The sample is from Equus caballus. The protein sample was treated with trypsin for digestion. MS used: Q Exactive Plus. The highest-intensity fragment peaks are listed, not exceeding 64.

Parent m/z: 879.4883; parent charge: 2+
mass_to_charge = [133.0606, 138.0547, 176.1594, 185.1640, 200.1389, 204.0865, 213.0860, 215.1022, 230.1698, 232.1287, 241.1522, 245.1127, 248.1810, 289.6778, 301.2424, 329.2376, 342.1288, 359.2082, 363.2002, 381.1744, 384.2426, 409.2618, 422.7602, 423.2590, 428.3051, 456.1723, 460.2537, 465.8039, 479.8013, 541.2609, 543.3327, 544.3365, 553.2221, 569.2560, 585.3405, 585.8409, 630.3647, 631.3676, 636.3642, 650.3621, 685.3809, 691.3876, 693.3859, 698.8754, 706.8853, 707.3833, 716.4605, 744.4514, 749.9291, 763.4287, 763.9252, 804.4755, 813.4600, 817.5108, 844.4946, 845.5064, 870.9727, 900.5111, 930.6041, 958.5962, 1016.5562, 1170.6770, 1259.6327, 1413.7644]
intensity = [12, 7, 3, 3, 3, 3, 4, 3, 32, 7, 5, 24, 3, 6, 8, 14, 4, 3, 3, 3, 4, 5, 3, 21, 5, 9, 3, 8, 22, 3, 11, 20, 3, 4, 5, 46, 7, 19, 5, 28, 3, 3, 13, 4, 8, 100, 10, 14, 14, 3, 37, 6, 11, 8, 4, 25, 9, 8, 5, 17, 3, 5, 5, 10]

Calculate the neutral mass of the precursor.
The value is 1756.962 Da, the product of (m/z − 1.00728) and 2.

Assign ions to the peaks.
133.0606 (y_1), 232.1287 (y_2), 359.2082 (b_1), 845.5064 (b_3), 958.5962 (b_4), 1170.6770 (b_6), 585.8409 (b_6++), 650.3621 (b_7++), 1413.7644 (b_8), 707.3833 (b_8++), 763.9252 (b_9++), 813.4600 (b_10++), 215.1022 (y_2-NH3), 698.8754 (b_8-NH3++), 817.5108 (a_3), 930.6041 (a_4), 870.9727 (precursor-NH3++), 213.0860 (PD internal), 342.1288 (PDE internal), 456.1723 (PDEN internal), 569.2560 (PDENI internal), 230.1698 (whole tag)

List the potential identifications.
(tmt)-EK(tmt)EIPDENIVN
Confidence: confident, 99%
Not ruled out: nothing close

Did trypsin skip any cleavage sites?
The chain stayed uncut after K2, which makes 1.

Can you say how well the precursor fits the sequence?
Compared with the calculated m/z (879.4879), the error amounts to +0.4 ppm.

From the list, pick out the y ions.
y1 and y2.

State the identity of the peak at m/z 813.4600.
The ion b_10++ gives the peak at m/z 813.4600; it corresponds to the first 10 residues (EKEIPDENIV), charge 2+.